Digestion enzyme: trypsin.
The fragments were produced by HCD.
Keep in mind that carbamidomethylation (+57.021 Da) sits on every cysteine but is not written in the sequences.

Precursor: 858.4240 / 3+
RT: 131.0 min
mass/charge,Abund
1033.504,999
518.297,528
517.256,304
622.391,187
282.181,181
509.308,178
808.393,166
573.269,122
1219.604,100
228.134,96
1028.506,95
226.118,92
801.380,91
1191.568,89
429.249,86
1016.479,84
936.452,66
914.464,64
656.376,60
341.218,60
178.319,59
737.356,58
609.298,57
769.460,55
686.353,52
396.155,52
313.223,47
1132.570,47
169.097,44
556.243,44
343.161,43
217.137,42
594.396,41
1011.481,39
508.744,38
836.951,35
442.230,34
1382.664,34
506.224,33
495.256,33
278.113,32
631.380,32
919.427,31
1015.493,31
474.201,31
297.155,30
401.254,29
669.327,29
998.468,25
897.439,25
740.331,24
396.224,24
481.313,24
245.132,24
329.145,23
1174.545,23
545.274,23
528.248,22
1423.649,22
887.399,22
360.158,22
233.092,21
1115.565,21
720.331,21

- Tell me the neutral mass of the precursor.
  It comes to 2572.250 Da, via (m/z − 1.00728) × 3.

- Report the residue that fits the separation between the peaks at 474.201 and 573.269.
  Delta = 99.068; match: valine (V) (residue mass 99.068).

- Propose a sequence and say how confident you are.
  * MLDNVIDINYYSVPQAQNSNFK | 0.90

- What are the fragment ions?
  a2 at 217.137, int(PQ) at 226.118, int(IN) at 228.134, b2 at 245.132, int(NY) at 278.113, int(PQA) at 297.155, int(DNV) at 329.145, int(LDN) at 343.161, b3 at 360.158, int(VPQA) at 396.224, int(LDNV) at 442.230, b4 at 474.201, y4 at 495.256, int(DINY) at 506.224, y9-NH3 2+ at 508.744, y9 2+ at 517.256, a5 at 545.274, b5-NH3 at 556.243, b5 at 573.269, y5 at 609.298, b6-NH3 at 669.327, b6 at 686.353, y6-NH3 at 720.331, y6 at 737.356, b7 at 801.380, y7 at 808.393, b8-NH3 at 897.439, b8 at 914.464, y8-NH3 at 919.427, y8 at 936.452, b9-NH3 at 1011.481, y9-H2O at 1015.493, y9-NH3 at 1016.479, b9 at 1028.506, y9 at 1033.504, y10 at 1132.570, b10-NH3 at 1174.545, b10 at 1191.568, y11 at 1219.604, y12 at 1382.664, b12-H2O at 1423.649

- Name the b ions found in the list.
  b2, b3, b4, b5, b6, b7, b8, b9 and b10.